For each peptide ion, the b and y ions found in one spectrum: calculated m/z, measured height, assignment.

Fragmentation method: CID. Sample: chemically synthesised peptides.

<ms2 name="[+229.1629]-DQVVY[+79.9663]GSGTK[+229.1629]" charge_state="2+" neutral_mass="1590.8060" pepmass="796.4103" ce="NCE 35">
<MZ>345.197 376.276 461.218 473.256 477.323 510.752 534.345 560.286 572.324 621.377 624.315 671.393 678.398 914.422 921.428 971.444 1020.496 1058.476 1115.497 1119.565 1216.545 1247.623</MZ>
<rel>92 71 1 87 21 3 34 2 100 20 4 84 58 44 56 12 82 7 10 56 11 8</rel>
<ann>"b1" "y1" "y6++" "b2" "y2" "y7++" "y3" "y8++" "b3" "y4" "y9++" "b4" "y5" "b5" "y6" "b6" "y7" "b7" "b8" "y8" "b9" "y9"</ann>
</ms2>

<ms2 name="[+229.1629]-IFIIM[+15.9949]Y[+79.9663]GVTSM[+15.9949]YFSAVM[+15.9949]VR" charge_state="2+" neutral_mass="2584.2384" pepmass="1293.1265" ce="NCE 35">
<MZ>421.223 490.323 520.291 591.328 603.407 662.307 678.360 716.491 825.429 861.867 863.526 935.385 988.492 991.927 1048.469 1106.556 1122.003 1135.527 1163.577 1222.559 1262.646 1323.607 1363.693 1422.676 1450.725 1479.697 1597.761 1722.727 1760.824 1869.762 1907.893 1982.846</MZ>
<rel>13 36 14 16 64 5 26 62 23 3 18 3 27 10 6 32 9 19 20 75 100 35 12 11 4 25 5 14 17 18 12 22</rel>
<ann>"y3" "b2" "y4" "y5" "b3" "y11++" "y6" "b4" "y7" "y14++" "b5" "y15++" "y8" "y16++" "y17++" "b6" "y18++" "y9" "b7" "y10" "b8" "y11" "b9" "y12" "b10" "y13" "b11" "y14" "b12" "y15" "b13" "y16"</ann>
</ms2>

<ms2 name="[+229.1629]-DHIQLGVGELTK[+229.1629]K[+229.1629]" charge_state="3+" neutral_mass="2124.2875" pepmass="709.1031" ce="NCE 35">
<MZ>241.632 298.174 345.197 362.203 367.270 376.276 417.794 418.745 447.256 474.336 482.256 496.790 525.301 538.858 567.368 589.822 595.340 616.903 645.413 646.364 696.888 701.955 723.399 733.534 765.985 822.527 834.581 836.483 875.517 891.056 893.504 947.665 992.573 1049.594 1076.708 1133.729 1178.637 1232.798 1289.819 1291.721 1392.768 1402.903 1530.962</MZ>
<rel>1 1 41 19 8 32 13 6 23 56 35 6 11 10 59 14 36 12 63 17 9 22 22 17 41 44 22 25 30 100 12 16 16 4 4 26 15 3 11 4 1 5 3</rel>
<ann>"b2++" "b3++" "b1" "b4++" "y2++" "y1" "y3++" "b5++" "b6++" "y4++" "b2" "b7++" "b8++" "y5++" "y6++" "b9++" "b3" "y7++" "y8++" "b10++" "b11++" "y9++" "b4" "y2" "y10++" "y11++" "y3" "b5" "b12++" "y12++" "b6" "y4" "b7" "b8" "y5" "y6" "b9" "y7" "y8" "b10" "b11" "y9" "y10"</ann>
</ms2>

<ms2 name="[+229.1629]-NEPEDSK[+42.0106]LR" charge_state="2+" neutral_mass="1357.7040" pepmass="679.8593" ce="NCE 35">
<MZ>344.213 458.309 473.256 545.341 570.308 660.367 699.351 814.378 886.463 901.410 1015.505 1071.516 1184.600</MZ>
<rel>17 1 53 100 2 12 8 65 31 8 2 3 4</rel>
<ann>"b1" "y3" "b2" "y4" "b3" "y5" "b4" "b5" "y7" "b6" "y8" "b7" "b8"</ann>
</ms2>

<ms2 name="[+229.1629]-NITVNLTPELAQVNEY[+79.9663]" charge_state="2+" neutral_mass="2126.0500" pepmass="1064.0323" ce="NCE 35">
<MZ>344.213 391.090 505.133 604.201 657.413 732.260 771.456 803.297 884.540 916.381 985.588 1045.424 1082.641 1142.477 1211.683 1243.524 1324.767 1356.608 1395.804 1470.651 1523.863 1622.932 1736.974 1783.851 1866.017</MZ>
<rel>5 1 7 6 7 4 4 6 23 16 65 100 2 41 4 11 5 2 7 7 6 9 4 3 1</rel>
<ann>"b1" "y2" "y3" "y4" "b4" "y5" "b5" "y6" "b6" "y7" "b7" "y8" "b8" "y9" "b9" "y10" "b10" "y11" "b11" "y12" "b12" "b13" "b14" "y15" "b15"</ann>
</ms2>

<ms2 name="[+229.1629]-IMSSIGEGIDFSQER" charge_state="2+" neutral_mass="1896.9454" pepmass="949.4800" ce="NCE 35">
<MZ>343.254 432.220 447.719 474.295 519.252 561.327 625.804 648.359 666.321 669.320 712.836 761.443 778.357 781.348 818.464 894.432 951.453 1004.528 1080.496 1117.612 1137.517 1232.639 1250.601 1337.633 1379.708 1424.665 1466.740 1555.706 1594.798 1723.841</MZ>
<rel>18 4 6 15 4 12 2 31 100 1 1 21 3 15 20 4 1 9 7 13 36 80 11 11 8 22 3 37 3 13</rel>
<ann>"b1" "y3" "y7++" "b2" "y4" "b3" "y11++" "b4" "y5" "y12++" "y13++" "b5" "y14++" "y6" "b6" "y7" "y8" "b8" "y9" "b9" "y10" "b10" "y11" "y12" "b11" "y13" "b12" "y14" "b13" "b14"</ann>
</ms2>

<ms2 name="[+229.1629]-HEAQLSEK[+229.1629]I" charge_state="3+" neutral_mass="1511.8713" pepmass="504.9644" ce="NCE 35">
<MZ>284.158 348.187 353.221 367.229 404.729 409.763 448.245 473.792 489.360 512.767 567.309 573.832 618.402 691.396 695.367 705.434 808.451 818.518</MZ>
<rel>5 71 2 2 45 7 100 5 38 7 14 10 24 5 17 43 7 10</rel>
<ann>"b3++" "b4++" "y4++" "b1" "b5++" "y5++" "b6++" "y6++" "y2" "b7++" "b3" "y8++" "y3" "b8++" "b4" "y4" "b5" "y5"</ann>
</ms2>

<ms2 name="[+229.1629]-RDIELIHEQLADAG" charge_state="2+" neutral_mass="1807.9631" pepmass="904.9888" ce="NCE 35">
<MZ>501.298 553.830 574.283 614.382 618.351 682.380 703.326 738.922 743.425 774.441 831.954 840.385 856.509 867.473 953.469 969.593 1066.553 1106.652 1235.695 1308.679</MZ>
<rel>4 5 1 2 10 28 1 18 7 20 100 14 7 20 2 17 1 8 5 2</rel>
<ann>"b2" "b7++" "y6" "b3" "b8++" "b9++" "y7" "b10++" "b4" "b11++" "b12++" "y8" "b5" "b13++" "y9" "b6" "y10" "b7" "b8" "y12"</ann>
</ms2>

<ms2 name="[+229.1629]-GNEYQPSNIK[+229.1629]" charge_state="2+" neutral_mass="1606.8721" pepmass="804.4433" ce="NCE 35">
<MZ>287.192 376.276 401.235 489.360 530.277 603.403 604.330 690.435 693.341 787.488 821.399 915.546 918.452 1005.484 1078.609 1119.527 1207.652 1232.611 1321.695</MZ>
<rel>2 26 8 8 33 7 2 6 33 100 66 9 1 4 22 13 4 15 2</rel>
<ann>"b1" "y1" "b2" "y2" "b3" "y3" "y8++" "y4" "b4" "y5" "b5" "y6" "b6" "b7" "y7" "b8" "y8" "b9" "y9"</ann>
</ms2>